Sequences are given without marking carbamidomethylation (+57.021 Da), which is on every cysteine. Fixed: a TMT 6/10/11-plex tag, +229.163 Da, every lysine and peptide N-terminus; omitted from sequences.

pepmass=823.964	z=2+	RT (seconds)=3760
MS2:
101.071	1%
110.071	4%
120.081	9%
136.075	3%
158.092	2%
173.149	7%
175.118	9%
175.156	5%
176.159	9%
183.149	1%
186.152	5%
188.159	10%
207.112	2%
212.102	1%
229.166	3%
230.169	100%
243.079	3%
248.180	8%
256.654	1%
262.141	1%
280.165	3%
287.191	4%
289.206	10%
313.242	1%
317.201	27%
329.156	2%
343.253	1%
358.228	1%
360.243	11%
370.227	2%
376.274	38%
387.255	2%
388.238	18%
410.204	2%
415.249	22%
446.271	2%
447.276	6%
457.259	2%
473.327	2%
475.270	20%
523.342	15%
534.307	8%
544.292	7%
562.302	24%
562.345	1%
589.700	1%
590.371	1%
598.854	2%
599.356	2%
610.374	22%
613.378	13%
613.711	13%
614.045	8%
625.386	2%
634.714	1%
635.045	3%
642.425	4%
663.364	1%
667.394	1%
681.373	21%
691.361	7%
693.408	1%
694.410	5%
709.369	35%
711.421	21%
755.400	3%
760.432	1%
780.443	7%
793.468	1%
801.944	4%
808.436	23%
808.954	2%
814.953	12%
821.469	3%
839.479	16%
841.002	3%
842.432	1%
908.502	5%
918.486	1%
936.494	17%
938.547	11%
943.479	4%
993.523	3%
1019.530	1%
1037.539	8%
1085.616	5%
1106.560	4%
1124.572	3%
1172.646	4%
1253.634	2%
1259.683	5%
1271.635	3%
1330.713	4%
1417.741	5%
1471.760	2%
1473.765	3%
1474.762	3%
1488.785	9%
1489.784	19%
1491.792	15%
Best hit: SASSFVQTSFK
Conf.: fairly high
Other contenders: none found
Mods: only the fixed ones | Calculated monoisotopic mass: 1645.9081 Da | Taxon: Mus musculus | Stretches of unproven order: none
Fragment ions:
ion	m/z
y1	376.274
y2	523.342
y3	610.374
y4	711.421
y5	839.479
y6	938.547
y7	1085.616
y8	1172.646
y9	1259.683
y10	1330.713
b1	317.201
b2	388.238
b3	475.270
b4	562.302
b5	709.369
b6	808.436
b7	936.494
b8	1037.539
b9	1124.572
b10	1271.635
y4-H2O	693.408
y5-H2O	821.469
y7-H2O 2+	534.307
b2-H2O	370.227
b3-H2O	457.259
b4-H2O	544.292
b5-H2O	691.361
b7-H2O	918.486
b8-H2O	1019.530
b9-H2O	1106.560
b10-H2O	1253.634
a1	289.206
a2	360.243
a3	447.276
a5	681.373
a6	780.443
a7	908.502
parent-H2O 2+	814.953
Imm-Q	101.071
Imm-F	120.081
tag ion	230.169

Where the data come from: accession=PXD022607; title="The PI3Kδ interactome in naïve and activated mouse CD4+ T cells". Organism of origin: Mus musculus. Sample conditions: material: CD4+ T cell blasts; extract: streptavidin affinity purification; mixed: p110δ-AviTag vs control pull-down, unstimulated vs TCR-stimulated. Protein digestion was performed with trypsin. The peptide ions were fragmented by HCD; the mass spectrometer was Q Exactive Plus.